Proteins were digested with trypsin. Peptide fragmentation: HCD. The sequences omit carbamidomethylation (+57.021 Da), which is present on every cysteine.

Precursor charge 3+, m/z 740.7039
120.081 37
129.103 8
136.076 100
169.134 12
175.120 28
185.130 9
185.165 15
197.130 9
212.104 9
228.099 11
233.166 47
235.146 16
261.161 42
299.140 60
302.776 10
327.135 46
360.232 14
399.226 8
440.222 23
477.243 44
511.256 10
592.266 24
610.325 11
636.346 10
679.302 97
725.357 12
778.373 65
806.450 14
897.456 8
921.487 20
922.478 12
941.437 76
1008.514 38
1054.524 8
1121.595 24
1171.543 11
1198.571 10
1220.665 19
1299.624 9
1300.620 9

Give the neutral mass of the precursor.
It comes to 2219.090 Da, via (m/z − 1.00728) × 3.

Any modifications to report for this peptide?
None.

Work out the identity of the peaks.
y1 +R = 175.120, y4 +TNS = 477.243, y5 +D = 592.266, y6 +S = 679.302, y7 +V = 778.373, y8 +Y = 941.437, y9 +L = 1054.524, y11 +GS = 1198.571, y12 +T = 1299.624, b2 +YY = 327.135, b3 +L = 440.222, b4 +A = 511.256, b5 +V = 610.325, b6 +D = 725.357, b8 +PV = 921.487, a2 = 299.140, internal PV-CO = 169.134, internal LA = 185.130, internal PV = 197.130, internal LAVD = 399.226, Y immonium = 136.076, y12 isotope = 1300.620

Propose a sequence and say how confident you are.
YYLAVDPVTGSLYVSDTNSR
P(correct): 99%

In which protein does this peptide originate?
Teneurin-2 (Tenm2, Q9WTS5, Mus musculus), residues 1279 to 1298 (shared; other genes: 1).

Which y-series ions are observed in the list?
y1, y4, y5, y6, y7, y8, y9, y11 and y12.